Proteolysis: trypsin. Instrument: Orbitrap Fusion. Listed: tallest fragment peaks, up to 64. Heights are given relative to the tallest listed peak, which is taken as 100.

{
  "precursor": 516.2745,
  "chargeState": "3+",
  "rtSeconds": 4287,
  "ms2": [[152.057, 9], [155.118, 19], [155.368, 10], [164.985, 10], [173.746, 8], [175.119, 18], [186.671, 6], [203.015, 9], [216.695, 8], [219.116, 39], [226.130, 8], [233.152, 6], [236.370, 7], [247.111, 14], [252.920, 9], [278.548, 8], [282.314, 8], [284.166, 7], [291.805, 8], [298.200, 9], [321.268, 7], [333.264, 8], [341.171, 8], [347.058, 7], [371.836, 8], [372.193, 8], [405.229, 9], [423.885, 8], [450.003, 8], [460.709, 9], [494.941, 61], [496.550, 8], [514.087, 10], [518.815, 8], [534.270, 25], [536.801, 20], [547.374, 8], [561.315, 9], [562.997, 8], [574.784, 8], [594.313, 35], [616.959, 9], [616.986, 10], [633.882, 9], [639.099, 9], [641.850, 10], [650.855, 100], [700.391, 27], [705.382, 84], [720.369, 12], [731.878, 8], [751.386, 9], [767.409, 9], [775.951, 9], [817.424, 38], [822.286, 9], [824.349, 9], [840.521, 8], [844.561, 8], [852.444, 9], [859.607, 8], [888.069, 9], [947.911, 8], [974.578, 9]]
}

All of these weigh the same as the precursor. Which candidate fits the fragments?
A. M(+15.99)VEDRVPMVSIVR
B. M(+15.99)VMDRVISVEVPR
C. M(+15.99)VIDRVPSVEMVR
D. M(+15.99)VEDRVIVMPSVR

C

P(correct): 0.99
Annotation: y1 175.12; a2 219.12; b2 247.11; y3 405.23; precursor-CH4SO 3+ 494.94; y4 534.27; y9 2+ 536.80; y10 2+ 594.31; y11-H2O 2+ 641.85; y11 2+ 650.86; y12 2+ 700.39; y6 720.37; y7 817.42